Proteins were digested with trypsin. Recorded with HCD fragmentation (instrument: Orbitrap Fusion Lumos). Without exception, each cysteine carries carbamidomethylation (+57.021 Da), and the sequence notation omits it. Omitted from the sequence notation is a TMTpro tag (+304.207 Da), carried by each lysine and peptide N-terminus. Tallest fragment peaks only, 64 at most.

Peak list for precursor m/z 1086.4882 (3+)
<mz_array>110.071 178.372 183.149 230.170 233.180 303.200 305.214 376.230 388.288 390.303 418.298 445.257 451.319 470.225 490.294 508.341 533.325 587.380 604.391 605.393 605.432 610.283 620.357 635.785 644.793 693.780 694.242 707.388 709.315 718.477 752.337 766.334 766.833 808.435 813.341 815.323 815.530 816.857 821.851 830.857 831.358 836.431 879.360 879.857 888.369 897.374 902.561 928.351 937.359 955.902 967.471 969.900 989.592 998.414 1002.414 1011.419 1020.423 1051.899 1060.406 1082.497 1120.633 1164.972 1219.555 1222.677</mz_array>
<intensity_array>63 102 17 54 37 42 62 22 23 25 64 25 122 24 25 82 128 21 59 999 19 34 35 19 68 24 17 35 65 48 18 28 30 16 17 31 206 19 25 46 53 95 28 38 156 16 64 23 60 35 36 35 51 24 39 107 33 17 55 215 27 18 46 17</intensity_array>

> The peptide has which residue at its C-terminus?
K = lysine.

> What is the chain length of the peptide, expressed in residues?
Peptide length = 23 residues.

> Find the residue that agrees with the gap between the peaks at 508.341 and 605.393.
gap=97.052; residue=proline (P); residue mass=97.053

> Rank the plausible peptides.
{"LDSSEMDHS[+79.9663]ENEDYTMSSPLPGK": 0.99}

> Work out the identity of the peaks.
- 110.071: Imm-H
- 303.200: y3^2
- 305.214: whole tag
- 390.303: a1
- 418.298: b1
- 451.319: y1
- 508.341: y2
- 533.325: b2
- 587.380: y3-18
- 605.393: y3
- 610.283: b8^2
- 620.357: b3
- 644.793: b9-98^2
- 693.780: b9^2
- 707.388: b4
- 709.315: b10-98^2
- 718.477: y4
- 766.334: b11-98^2
- 766.833: b11-98^2 13C
- 808.435: a5
- 815.323: b11^2
- 815.530: y5
- 830.857: b12-98^2
- 831.358: b12-98^2 13C
- 836.431: b5
- 888.369: b13-98^2
- 902.561: y6
- 928.351: b13-18^2
- 937.359: b13^2
- 967.471: b6
- 969.900: b14-98^2
- 989.592: y7
- 1020.423: b15-98^2
- 1060.406: b15-18^2
- 1082.497: b7
- 1120.633: y8
- 1219.555: b8

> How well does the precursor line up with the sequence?
The calculated m/z comes out at 1086.4886, for an error of -0.3 ppm.

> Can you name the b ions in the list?
b1, b2, b3, b4, b5, b6, b7, b8, b9, b11 and b13.

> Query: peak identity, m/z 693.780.
The annotation at m/z 693.780 is b9^2, which stands for the first 9 residues (LDSSEMDHS), charge 2+.

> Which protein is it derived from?
Sister chromatid cohesion protein PDS5 homolog B (Pds5b, Q4VA53), residues 1174 to 1196.